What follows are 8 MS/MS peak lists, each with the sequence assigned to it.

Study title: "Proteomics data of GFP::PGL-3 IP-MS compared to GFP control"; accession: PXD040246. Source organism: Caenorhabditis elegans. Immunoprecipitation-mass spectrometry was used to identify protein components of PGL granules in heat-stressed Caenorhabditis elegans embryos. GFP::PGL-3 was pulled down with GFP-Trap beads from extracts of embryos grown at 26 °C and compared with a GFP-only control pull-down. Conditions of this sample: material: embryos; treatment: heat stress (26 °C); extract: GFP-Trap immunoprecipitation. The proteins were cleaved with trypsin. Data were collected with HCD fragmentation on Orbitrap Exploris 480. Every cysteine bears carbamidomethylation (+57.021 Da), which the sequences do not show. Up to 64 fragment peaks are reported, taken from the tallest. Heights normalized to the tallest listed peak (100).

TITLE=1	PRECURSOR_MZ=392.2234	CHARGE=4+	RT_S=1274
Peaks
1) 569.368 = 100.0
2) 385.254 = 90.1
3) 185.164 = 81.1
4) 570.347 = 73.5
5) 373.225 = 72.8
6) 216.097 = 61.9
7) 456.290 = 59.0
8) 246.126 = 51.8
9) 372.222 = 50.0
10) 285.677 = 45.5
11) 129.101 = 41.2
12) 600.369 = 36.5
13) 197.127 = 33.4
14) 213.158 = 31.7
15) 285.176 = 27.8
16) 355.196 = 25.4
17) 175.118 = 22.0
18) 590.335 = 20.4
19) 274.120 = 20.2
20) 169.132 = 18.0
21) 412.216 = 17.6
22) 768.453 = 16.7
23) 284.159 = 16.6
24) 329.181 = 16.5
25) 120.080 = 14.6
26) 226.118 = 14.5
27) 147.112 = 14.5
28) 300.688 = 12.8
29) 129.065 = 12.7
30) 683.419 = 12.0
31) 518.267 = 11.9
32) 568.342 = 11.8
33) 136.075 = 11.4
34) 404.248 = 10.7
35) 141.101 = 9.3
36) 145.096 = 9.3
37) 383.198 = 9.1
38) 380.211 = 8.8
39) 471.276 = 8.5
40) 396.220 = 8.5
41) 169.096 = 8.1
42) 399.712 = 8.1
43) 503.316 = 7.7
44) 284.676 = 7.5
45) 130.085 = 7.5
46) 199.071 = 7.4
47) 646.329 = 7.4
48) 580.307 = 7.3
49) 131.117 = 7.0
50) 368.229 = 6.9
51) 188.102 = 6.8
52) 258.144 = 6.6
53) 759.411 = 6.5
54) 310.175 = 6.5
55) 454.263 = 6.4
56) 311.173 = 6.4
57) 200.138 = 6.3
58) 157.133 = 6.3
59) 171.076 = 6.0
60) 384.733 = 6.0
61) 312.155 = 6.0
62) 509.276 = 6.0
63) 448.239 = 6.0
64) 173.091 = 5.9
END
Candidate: ICLPAKDPAPVKEK
ID confidence: 0.99
Other contenders: none
PTMs: only the fixed ones | Bonds covered: 8 of 13 | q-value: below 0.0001 | Organism: Caenorhabditis elegans
Assigned peaks: 147.112 is y1, 404.248 is y3, 503.316 is y4, 600.369 is y5, 300.688 is y5++, 768.453 is y7, 384.733 is y7++, 590.335 is y11++, 274.120 is b2, 399.712 is b7++, 448.239 is b8++, 129.101 is y1-H2O, 130.085 is y1-NH3, 258.144 is y2-H2O, 246.126 is a2

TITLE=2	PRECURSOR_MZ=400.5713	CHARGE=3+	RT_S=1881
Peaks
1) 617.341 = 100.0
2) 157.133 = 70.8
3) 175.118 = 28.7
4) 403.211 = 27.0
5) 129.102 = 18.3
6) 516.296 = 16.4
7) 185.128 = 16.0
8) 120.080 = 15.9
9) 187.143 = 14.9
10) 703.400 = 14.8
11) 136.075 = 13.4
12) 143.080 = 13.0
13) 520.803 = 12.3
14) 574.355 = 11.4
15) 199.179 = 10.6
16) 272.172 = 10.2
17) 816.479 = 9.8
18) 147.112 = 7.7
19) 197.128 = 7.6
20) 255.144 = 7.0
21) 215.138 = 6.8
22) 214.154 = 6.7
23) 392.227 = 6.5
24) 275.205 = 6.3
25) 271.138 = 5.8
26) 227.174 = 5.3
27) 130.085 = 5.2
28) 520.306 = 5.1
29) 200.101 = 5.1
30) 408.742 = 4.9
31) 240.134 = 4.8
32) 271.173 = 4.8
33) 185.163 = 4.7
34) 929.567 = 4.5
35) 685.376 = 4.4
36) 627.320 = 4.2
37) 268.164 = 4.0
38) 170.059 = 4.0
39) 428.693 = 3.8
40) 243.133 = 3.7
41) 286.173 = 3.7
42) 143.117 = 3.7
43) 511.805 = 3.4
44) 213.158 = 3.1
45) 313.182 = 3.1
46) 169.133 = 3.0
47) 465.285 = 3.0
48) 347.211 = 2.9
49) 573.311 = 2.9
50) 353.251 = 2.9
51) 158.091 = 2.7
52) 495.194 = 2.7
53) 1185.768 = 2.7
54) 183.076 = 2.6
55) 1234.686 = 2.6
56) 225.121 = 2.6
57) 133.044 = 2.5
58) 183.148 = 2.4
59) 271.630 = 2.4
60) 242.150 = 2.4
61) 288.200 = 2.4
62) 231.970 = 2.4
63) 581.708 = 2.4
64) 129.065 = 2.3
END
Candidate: AAQLLEGLEKK
ID confidence: 0.99
Other contenders: none
PTMs: none | Bonds covered: 7 of 10 | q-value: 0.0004 | Organism: Caenorhabditis elegans
Assigned peaks: 147.112 is y1, 275.205 is y2, 574.355 is y5, 703.400 is y6, 816.479 is y7, 408.742 is y7++, 929.567 is y8, 465.285 is y8++, 143.080 is b2, 271.138 is b3, 129.102 is y1-H2O, 130.085 is y1-NH3, 685.376 is y6-H2O, 520.306 is y9-H2O++, 520.803 is y9-NH3++

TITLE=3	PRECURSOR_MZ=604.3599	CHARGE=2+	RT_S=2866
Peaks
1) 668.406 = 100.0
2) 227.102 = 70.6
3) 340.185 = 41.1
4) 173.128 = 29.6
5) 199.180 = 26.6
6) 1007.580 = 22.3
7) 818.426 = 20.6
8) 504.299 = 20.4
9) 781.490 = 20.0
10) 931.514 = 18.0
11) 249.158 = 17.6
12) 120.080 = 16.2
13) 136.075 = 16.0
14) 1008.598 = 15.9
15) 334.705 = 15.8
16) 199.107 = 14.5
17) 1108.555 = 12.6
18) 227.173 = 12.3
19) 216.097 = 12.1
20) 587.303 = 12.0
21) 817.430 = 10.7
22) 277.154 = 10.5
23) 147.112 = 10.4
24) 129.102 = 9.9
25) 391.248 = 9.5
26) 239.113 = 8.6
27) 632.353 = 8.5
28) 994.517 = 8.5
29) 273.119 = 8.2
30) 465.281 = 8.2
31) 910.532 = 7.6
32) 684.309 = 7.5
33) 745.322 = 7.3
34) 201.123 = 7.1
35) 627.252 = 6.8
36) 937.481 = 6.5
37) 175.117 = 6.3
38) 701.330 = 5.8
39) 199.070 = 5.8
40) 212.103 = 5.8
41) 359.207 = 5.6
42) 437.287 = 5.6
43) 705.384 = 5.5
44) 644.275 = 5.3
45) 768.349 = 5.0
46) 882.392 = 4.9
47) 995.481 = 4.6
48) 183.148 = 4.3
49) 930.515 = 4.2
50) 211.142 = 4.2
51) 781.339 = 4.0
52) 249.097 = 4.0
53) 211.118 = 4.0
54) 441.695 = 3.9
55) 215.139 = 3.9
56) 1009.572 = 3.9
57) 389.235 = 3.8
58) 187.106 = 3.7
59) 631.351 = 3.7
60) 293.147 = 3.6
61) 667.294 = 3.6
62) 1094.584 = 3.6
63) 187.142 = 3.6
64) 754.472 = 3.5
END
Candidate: SIPELPIVPSR
ID confidence: 0.90
Other contenders: none
PTMs: none | Bonds covered: 6 of 10 | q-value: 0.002 | Organism: Caenorhabditis elegans
Assigned peaks: 175.117 is y1, 359.207 is y3, 668.406 is y6, 334.705 is y6++, 781.490 is y7, 391.248 is y7++, 910.532 is y8, 1007.580 is y9, 504.299 is y9++, 201.123 is b2, 173.128 is a2, 340.185 is int(IPE)

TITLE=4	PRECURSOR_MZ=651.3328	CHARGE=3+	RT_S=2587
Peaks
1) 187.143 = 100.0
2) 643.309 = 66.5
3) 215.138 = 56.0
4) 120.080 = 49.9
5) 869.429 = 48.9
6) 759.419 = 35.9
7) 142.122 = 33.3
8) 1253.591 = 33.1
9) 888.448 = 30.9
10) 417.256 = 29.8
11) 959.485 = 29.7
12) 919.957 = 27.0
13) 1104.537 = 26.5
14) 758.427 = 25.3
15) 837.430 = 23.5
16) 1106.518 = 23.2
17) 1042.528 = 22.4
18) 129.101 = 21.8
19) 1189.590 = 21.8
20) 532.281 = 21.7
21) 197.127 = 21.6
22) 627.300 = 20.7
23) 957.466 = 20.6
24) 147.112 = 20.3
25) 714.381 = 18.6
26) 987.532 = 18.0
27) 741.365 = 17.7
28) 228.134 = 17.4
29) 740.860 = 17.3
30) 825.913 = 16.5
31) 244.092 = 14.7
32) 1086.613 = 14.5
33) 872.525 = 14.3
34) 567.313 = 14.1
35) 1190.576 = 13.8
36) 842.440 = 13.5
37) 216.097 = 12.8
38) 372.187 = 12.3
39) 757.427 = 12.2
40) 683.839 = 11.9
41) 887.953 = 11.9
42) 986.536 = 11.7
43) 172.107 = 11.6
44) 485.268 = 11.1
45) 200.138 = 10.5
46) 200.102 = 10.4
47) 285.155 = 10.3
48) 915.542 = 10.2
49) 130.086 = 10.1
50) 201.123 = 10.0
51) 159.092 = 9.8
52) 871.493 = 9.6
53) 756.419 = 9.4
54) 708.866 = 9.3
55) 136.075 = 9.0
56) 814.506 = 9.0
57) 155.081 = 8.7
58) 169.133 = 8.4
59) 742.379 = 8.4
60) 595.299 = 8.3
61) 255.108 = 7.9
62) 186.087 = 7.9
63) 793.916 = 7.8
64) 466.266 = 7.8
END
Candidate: ITSGLNLFM[Oxidation]AENIDNRK
ID confidence: 0.99
Other contenders: none
PTMs: oxidation on M9 | Bonds covered: 12 of 16 | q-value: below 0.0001 | Organism: Caenorhabditis elegans
Assigned peaks: 147.112 is y1, 417.256 is y3, 532.281 is y4, 888.448 is y7, 959.485 is y8, 1106.518 is y9, 1253.591 is y10, 627.300 is y10++, 683.839 is y11++, 740.860 is y12++, 825.913 is y14++, 869.429 is y15++, 919.957 is y16++, 215.138 is b2, 129.101 is y1-H2O, 130.086 is y1-NH3, 742.379 is y6-NH3, 1042.528 is y9-CH4SO, 1189.590 is y10-CH4SO, 595.299 is y10-CH4SO++, 708.866 is y12-CH4SO++, 793.916 is y14-CH4SO++, 837.430 is y15-CH4SO++, 887.953 is y16-CH4SO++, 197.127 is b2-H2O, 187.143 is a2, 200.138 is int(LN-CO), 216.097 is int(EN-CO), 228.134 is int(LN), 244.092 is int(EN), 285.155 is int(GLN), 372.187 is int(SGLN), 120.080 is F immonium, 741.365 is y12++ isotope

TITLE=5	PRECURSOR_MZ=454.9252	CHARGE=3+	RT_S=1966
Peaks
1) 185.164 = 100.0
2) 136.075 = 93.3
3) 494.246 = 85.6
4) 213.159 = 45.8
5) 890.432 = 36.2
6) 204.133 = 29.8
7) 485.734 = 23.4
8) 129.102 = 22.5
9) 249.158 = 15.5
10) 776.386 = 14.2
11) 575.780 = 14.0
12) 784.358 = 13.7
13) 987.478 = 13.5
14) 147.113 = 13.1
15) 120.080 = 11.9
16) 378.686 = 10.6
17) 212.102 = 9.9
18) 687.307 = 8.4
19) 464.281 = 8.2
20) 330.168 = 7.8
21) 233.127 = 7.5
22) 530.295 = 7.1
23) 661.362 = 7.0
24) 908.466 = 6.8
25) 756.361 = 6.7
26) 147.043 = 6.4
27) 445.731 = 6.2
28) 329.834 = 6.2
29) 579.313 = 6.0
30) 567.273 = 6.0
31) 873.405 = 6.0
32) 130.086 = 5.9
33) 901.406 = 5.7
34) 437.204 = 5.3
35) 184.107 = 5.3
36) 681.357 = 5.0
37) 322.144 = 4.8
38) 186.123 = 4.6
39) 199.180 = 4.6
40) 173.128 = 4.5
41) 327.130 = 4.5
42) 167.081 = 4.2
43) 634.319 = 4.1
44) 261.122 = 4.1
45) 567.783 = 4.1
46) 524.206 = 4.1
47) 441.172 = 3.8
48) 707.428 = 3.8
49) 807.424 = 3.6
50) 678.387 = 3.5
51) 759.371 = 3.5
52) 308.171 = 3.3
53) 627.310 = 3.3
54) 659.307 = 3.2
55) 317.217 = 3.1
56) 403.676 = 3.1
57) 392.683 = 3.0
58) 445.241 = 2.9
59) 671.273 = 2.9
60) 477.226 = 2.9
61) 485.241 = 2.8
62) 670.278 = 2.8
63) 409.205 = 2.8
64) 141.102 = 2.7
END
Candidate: VLNKTEVGLFDK
ID confidence: 0.99
Other contenders: none
PTMs: none | Bonds covered: 7 of 11 | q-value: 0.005 | Organism: Caenorhabditis elegans
Assigned peaks: 147.113 is y1, 409.205 is y3, 579.313 is y5, 678.387 is y6, 807.424 is y7, 908.466 is y8, 213.159 is b2, 129.102 is y1-H2O, 130.086 is y1-NH3, 661.362 is y6-NH3, 445.731 is y8-H2O++, 185.164 is a2, 330.168 is int(TEV), 120.080 is F immonium

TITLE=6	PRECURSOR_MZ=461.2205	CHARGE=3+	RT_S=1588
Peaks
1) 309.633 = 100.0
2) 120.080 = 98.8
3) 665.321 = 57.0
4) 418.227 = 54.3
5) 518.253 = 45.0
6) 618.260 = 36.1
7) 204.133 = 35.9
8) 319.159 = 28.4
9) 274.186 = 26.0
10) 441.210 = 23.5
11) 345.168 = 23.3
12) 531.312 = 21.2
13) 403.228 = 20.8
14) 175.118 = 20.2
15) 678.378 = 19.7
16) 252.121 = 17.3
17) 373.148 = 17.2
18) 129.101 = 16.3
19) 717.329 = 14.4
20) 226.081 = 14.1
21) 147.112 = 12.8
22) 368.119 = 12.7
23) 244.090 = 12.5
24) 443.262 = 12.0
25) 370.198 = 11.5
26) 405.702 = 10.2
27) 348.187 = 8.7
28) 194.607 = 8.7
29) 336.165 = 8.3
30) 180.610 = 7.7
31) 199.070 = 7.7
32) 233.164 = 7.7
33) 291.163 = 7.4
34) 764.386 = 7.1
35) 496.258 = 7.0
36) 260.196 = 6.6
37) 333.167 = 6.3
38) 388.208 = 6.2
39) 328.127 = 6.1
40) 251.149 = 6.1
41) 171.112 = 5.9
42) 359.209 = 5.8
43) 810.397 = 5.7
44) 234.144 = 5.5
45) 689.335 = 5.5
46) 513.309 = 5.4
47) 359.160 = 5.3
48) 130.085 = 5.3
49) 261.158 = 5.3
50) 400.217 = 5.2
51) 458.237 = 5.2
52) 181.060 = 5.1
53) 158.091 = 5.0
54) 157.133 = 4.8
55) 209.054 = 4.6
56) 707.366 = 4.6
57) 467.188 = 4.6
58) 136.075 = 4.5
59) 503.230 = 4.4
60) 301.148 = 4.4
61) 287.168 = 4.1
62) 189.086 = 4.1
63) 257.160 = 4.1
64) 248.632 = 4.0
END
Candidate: HIHDDVFDEVR
ID confidence: 0.99
Other contenders: none
PTMs: none | Bonds covered: 9 of 10 | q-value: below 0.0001 | Organism: Caenorhabditis elegans
Assigned peaks: 175.118 is y1, 274.186 is y2, 403.228 is y3, 518.253 is y4, 665.321 is y5, 333.167 is y5++, 764.386 is y6, 251.149 is b2, 388.208 is b3, 194.607 is b3++, 503.230 is b4, 252.121 is b4++, 618.260 is b5, 309.633 is b5++, 717.329 is b6, 158.091 is y1-NH3, 257.160 is y2-NH3, 370.198 is b3-H2O, 689.335 is a6, 368.119 is int(HDD), 467.188 is int(HDDV), 120.080 is F immonium

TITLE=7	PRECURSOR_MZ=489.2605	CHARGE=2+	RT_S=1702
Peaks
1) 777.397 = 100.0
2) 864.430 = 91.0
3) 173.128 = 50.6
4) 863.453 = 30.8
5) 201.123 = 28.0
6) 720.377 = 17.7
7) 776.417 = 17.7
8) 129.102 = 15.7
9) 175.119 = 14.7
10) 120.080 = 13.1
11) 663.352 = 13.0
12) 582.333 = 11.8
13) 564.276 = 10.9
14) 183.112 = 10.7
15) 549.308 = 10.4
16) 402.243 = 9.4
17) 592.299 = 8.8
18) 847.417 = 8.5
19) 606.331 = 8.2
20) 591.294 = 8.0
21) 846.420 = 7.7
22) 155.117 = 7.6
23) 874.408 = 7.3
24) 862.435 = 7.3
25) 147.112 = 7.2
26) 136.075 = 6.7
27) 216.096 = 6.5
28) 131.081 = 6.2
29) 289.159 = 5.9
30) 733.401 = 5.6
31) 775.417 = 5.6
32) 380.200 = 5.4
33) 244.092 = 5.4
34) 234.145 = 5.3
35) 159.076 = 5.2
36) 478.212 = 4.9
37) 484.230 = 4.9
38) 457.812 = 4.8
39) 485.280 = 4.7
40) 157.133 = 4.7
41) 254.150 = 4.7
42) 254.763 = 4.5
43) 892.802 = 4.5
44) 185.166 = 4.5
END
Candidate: LSGGGGFLNR
ID confidence: 0.99
Other contenders: none
PTMs: none | Bonds covered: 9 of 9 | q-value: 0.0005 | Organism: Caenorhabditis elegans
Assigned peaks: 175.119 is y1, 289.159 is y2, 402.243 is y3, 549.308 is y4, 606.331 is y5, 663.352 is y6, 720.377 is y7, 777.397 is y8, 864.430 is y9, 201.123 is b2, 846.420 is y9-H2O, 183.112 is b2-H2O, 173.128 is a2, 120.080 is F immonium

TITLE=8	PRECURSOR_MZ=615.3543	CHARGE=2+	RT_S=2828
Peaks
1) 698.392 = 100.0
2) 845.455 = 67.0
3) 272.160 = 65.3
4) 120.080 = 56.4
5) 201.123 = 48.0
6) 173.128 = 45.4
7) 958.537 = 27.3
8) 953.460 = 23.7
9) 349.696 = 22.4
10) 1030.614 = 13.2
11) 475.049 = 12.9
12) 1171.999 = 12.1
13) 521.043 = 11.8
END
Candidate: SLAIFPAQINR
ID confidence: 0.90
Other contenders: none
PTMs: none | Bonds covered: 4 of 10 | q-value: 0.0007 | Organism: Caenorhabditis elegans
Assigned peaks: 698.392 is y6, 349.696 is y6++, 845.455 is y7, 958.537 is y8, 201.123 is b2, 272.160 is b3, 173.128 is a2, 120.080 is F immonium